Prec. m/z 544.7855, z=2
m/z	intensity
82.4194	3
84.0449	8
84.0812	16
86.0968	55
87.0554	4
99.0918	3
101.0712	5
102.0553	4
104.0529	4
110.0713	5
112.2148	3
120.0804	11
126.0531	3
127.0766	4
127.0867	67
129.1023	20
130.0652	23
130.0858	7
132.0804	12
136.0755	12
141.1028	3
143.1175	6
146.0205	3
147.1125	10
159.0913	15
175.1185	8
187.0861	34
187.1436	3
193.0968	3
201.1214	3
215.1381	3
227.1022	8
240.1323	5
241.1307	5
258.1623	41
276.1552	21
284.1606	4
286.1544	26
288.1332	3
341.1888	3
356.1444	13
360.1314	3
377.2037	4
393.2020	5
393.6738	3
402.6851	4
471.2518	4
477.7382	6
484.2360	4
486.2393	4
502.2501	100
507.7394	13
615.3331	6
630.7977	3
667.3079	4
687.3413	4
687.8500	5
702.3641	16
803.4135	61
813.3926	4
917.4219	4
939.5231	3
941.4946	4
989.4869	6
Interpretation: VWTSIPEEK
P(correct): 0.99
Modifications: none; Elemental formula: C50H77N11O16; Mass error: +1.4 ppm; Intensity explained: 60%; Cleavages seen: 7 of 8; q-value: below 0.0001; Organism: Bacillus atrophaeus
Peak assignments:
* 147.1125 = y1 +K
* 276.1552 = y2 +E
* 502.2501 = y4 +PE
* 615.3331 = y5 +I
* 702.3641 = y6 +S
* 803.4135 = y7 +T
* 989.4869 = y8 +W
* 286.1544 = b2 +VW
* 129.1023 = y1-H2O
* 130.0858 = y1-NH3
* 484.2360 = y4-H2O
* 393.2020 = y7-H2O²⁺
* 486.2393 = y8-H2O²⁺
* 258.1623 = a2
* 201.1214 = int SI
* 227.1022 = int PE
* 288.1332 = int WT
* 356.1444 = int PEE
* 84.0449 = imm(E-H2O)
* 84.0812 = imm(K-NH3)
* 86.0968 = imm(L/I)
* 102.0553 = imm(E)
* 159.0913 = imm(W)

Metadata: Biological source: Bacillus atrophaeus ATCC 9372. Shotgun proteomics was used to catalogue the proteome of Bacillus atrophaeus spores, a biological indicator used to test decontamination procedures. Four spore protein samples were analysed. Sample details: strain: ATCC 9372; material: spores; extract: SDS-PAGE single band, trypsin digest. The digest was prepared with trypsin. The peptides were measured on Q Exactive HF.